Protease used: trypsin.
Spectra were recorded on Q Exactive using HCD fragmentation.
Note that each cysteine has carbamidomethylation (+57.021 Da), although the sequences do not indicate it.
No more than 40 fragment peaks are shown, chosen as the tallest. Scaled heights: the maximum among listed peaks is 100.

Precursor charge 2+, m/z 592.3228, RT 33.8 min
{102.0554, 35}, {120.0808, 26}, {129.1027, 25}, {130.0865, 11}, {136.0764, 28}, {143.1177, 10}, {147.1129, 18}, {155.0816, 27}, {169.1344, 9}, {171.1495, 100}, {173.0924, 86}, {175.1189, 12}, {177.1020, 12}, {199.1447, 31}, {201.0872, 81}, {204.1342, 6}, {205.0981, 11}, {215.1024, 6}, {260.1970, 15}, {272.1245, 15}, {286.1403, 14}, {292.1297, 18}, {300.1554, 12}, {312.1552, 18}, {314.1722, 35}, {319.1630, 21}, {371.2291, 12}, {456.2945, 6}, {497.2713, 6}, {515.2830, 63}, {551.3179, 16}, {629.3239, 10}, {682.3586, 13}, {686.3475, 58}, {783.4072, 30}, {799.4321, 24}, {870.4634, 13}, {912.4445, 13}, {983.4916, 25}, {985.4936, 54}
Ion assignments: 129.1027 is y1-H2O | 130.0865 is y1-NH3 | 147.1129 is y1 | 171.1495 is a2 | 199.1447 is b2 | 204.1342 is y2 | 215.1024 is internal VD | 272.1245 is internal VDG | 286.1403 is internal VDA | 300.1554 is internal DAL | 312.1552 is internal PVD | 314.1722 is b3 | 319.1630 is y3 | 497.2713 is y5-H2O | 515.2830 is y5 | 629.3239 is y6 | 686.3475 is y7 | 799.4321 is y8 | 870.4634 is y9 | 985.4936 is y10
Candidates:
* VVDALGNPVDGK: 90%
Molecular formula: C51H86N14O18 | Monoisotopic mass: 1182.6245 Da | Bonds covered: 9 of 11 | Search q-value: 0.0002 | Measured neutral mass: 1182.631 Da